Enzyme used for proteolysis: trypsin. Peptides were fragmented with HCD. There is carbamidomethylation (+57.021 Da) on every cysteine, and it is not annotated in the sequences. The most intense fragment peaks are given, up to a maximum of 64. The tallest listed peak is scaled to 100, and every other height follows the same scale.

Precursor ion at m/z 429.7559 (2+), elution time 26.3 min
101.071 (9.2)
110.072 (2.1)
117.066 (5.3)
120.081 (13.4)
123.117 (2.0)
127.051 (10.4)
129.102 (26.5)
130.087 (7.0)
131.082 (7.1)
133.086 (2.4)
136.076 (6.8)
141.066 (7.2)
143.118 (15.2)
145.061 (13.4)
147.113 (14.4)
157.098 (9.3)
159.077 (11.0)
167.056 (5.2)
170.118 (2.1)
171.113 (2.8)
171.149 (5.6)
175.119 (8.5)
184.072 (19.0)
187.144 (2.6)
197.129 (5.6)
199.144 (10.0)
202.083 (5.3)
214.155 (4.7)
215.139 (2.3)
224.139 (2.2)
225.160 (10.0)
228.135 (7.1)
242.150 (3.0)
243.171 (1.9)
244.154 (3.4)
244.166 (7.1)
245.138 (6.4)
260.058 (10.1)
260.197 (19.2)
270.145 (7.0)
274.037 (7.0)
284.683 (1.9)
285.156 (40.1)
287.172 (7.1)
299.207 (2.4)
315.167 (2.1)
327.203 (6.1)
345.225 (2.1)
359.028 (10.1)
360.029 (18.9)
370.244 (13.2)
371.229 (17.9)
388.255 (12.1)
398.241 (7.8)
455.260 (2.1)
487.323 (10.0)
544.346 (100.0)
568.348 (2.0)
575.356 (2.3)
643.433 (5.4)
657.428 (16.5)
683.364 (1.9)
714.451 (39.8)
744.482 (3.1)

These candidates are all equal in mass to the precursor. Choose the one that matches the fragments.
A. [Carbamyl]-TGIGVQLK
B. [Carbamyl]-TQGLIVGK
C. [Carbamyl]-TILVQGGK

The answer is A, [Carbamyl]-TGIGVQLK. Looking at matched b and y ions, we get 11 for A, 3 for B and 4 for C.

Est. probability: 85%
Fragment assignments: 147.113 is y1, 260.197 is y2, 388.255 is y3, 487.323 is y4, 244.166 is y4++, 544.346 is y5, 657.428 is y6, 714.451 is y7, 145.061 is b1, 202.083 is b2, 315.167 is b3, 129.102 is y1-H2O, 130.087 is y1-NH3, 243.171 is y2-NH3, 370.244 is y3-H2O, 371.229 is y3-NH3, 184.072 is b2-H2O, 117.066 is a1, 287.172 is a3, 143.118 is int GI-CO, 157.098 is int GV, 171.113 is int GI, 214.155 is int QL-CO, 228.135 is int VQ, 242.150 is int QL, 285.156 is int GVQ, 327.203 is int GIGV, 398.241 is int IGVQ, 101.071 is imm(Q)